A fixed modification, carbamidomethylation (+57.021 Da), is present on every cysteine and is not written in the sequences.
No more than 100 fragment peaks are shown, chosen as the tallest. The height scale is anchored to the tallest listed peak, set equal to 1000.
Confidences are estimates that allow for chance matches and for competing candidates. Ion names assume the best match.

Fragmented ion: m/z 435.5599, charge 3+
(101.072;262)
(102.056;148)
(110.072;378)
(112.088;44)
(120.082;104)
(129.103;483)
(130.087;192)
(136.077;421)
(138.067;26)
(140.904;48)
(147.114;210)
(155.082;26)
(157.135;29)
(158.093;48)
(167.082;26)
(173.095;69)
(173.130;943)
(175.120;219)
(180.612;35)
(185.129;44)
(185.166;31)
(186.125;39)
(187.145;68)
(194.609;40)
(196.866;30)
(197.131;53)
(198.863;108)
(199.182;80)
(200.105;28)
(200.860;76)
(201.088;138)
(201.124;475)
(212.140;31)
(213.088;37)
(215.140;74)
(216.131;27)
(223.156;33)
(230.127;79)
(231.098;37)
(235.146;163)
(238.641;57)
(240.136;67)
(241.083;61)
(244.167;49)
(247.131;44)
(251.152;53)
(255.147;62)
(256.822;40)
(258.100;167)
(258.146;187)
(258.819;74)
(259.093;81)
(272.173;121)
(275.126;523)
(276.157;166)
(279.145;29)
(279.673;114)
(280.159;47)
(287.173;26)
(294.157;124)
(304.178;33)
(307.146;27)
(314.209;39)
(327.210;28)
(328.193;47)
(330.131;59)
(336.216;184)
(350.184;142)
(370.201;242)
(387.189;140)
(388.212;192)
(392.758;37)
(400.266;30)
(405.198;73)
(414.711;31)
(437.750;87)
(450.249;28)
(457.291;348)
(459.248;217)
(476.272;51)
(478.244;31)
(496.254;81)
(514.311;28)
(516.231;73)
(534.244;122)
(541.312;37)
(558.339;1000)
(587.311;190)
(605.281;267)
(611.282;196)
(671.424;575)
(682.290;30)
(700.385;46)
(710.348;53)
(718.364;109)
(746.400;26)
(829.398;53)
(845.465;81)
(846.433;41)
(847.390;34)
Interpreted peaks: imm(Q) (101.072); imm(E) (102.056); imm(H) (110.072); y1-H2O (129.103); y1-NH3 (130.087); b2++ (138.067); y1 (147.114); b3++ (194.609); b4++ (230.127); a2 (247.131); y2-H2O (258.146); b2 (275.126); y2 (276.157); b5++ (294.157); internal-AEE (330.131); b3-H2O (370.201); y3-H2O (387.189); b3 (388.212); y3 (405.198); y7-H2O++ (414.711); internal-HIAQ (450.249); b4 (459.248); y4-H2O (516.231); y4 (534.244); b5 (587.311); y5 (605.281); b6 (700.385); y6 (718.364); y7-NH3 (829.398); y7 (846.433)
Suggested sequence: HHIAQLAEEEK
Probability correct: 99%
Chemical formula: C56H89N17O19; Precursor error: +4.4 ppm; Share of listed intensity explained: 38%; Cleavages seen: 9 of 10; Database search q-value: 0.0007; Measured neutral mass: 1303.658 Da; Specificity: one end was not made by the enzyme

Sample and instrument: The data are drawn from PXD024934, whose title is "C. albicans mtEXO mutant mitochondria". Species of origin: Candida albicans. The sample: material: isolated mitochondria; extract: FASP trypsin digest. Proteins were proteolysed with trypsin. Acquisition details: instrument LTQ Orbitrap Elite, fragmentation HCD.